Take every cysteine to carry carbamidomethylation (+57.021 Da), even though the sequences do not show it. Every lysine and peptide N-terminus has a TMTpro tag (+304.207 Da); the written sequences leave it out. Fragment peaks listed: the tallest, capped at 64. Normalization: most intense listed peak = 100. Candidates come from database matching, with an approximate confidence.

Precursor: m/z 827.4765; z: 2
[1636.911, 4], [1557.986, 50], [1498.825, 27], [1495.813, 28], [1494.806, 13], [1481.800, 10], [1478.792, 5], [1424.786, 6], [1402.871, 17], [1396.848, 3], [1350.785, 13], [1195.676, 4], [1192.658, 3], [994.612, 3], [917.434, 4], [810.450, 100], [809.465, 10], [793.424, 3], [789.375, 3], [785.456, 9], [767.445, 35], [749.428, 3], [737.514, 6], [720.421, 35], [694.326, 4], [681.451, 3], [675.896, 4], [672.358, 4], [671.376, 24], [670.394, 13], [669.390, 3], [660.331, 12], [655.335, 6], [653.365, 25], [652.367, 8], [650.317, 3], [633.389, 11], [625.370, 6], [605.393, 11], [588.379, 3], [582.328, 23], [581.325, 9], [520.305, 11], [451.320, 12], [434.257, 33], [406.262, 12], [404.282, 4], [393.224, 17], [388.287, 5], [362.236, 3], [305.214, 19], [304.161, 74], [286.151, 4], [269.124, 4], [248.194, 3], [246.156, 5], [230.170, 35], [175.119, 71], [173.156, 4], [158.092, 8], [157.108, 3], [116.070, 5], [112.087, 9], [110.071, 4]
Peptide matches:
1. KQELQDER [99%]
Modified residues: only the fixed ones
Molecular formula: C58[13C]14H122N16[15N]4O23
Mass error: +2.5 ppm
Bonds covered: 5 of 7
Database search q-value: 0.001
Source protein: Rho-associated protein kinase 2 (ROCK2, O75116)
Position in protein: 901-908
Fragment annotation: {"imm(R-NH3)": 112.09, "y1-H2O": 157.11, "y1-NH3": 158.09, "y1": 175.12, "y2-H2O": 286.15, "y2": 304.16, "intact tag": 305.21, "y5": 660.33, "b6++": 675.90, "b1": 737.51, "y6": 789.38, "y7": 917.43, "b3": 994.61, "b6": 1350.79}

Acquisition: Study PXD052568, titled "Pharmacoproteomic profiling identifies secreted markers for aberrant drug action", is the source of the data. Source organism: Homo sapiens. The sample: strain: HepaRG. The digestion used trypsin.